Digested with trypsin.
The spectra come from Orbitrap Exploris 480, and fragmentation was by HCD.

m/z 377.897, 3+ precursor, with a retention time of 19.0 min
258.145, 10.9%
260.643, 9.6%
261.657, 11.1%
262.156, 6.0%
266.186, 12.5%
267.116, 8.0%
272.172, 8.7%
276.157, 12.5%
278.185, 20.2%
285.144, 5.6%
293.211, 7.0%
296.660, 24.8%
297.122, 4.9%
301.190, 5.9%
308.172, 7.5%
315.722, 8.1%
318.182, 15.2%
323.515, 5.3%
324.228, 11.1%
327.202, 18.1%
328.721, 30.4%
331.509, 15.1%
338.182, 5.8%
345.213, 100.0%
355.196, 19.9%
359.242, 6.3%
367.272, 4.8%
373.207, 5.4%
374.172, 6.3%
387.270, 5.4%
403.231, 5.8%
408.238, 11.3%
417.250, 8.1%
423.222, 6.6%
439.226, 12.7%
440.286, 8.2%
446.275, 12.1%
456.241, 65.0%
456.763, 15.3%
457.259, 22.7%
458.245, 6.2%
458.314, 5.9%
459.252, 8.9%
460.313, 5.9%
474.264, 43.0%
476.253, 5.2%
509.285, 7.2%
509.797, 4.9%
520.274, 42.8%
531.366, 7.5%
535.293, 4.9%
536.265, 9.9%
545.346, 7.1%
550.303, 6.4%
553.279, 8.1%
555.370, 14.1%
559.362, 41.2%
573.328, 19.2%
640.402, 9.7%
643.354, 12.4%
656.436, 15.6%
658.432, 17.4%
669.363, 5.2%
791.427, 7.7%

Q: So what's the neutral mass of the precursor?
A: Neutral mass = 3 × (m/z − 1.00728) = 1130.669 Da.

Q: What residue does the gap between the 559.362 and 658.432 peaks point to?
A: The difference is 99.070, which corresponds to valine (V), residue mass 99.068.

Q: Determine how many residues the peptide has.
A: 10 amino acid residues.

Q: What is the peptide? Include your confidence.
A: LKVFAVEPTK [almost certain]

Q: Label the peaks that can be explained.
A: 318.182 is int VFA; 324.228 is b3-NH3; 327.202 is y3-H2O; 345.213 is y3; 417.250 is int VFAV; 446.275 is int KVFA; 456.241 is y4-H2O; 474.264 is y4; 509.797 is y9++; 531.366 is a5; 559.362 is b5; 573.328 is y5; 658.432 is b6; 791.427 is y7

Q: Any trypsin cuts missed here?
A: Number missed: 1, directly after K2.